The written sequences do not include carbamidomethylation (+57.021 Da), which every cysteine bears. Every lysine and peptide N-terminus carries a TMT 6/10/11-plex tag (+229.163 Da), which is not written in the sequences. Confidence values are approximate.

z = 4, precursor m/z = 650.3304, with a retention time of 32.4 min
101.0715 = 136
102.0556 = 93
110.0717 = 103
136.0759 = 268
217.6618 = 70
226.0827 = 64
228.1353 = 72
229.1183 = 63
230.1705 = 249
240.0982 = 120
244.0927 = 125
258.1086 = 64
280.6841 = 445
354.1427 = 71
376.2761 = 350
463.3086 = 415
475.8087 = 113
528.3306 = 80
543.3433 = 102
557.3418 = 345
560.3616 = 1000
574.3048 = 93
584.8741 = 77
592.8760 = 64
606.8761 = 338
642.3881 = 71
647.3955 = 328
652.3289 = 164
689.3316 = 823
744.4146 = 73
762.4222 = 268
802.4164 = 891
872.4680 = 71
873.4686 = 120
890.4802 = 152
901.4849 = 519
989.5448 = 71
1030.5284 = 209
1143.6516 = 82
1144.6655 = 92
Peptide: TQDDLVEQNSSYVQDSPSK - secure
Modifications: only the fixed ones; Molecular formula: C104[13C]8H178N26[15N]2O42; Calculated monoisotopic mass: 2597.2863 Da; Mass error: +2.4 ppm; Backbone bonds with an ion: 12 of 18; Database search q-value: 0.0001; Protein match: mRNA cap guanine-N(7) methyltransferase (Rnmt, Q5U2U7); Observed mass: 2597.292 Da
Fragment annotation: 376.28 is y1, 463.31 is y2, 560.36 is y3, 280.68 is y3^2, 647.40 is y4, 762.42 is y5, 890.48 is y6, 989.54 is y7, 574.30 is b3, 689.33 is b4, 802.42 is b5, 901.48 is b6, 1030.53 is b7, 744.41 is y5-H2O, 872.47 is y6-H2O, 228.14 is int(VQ), 229.12 is int(DL), 240.10 is int(EQ-H2O), 244.09 is int(QD), 258.11 is int(EQ), 101.07 is imm(Q), 102.06 is imm(E), 136.08 is imm(Y), 230.17 is intact tag

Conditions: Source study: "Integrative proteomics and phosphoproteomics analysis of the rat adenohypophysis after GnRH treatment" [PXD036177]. The specimen is from Rattus norvegicus. Experimental condition: material: adenohypophysis; multiplexed conditions: negative control and GnRH (gonadorelin) treated. The proteins underwent trypsin digestion. How were the spectra acquired? On Q Exactive HF, using HCD.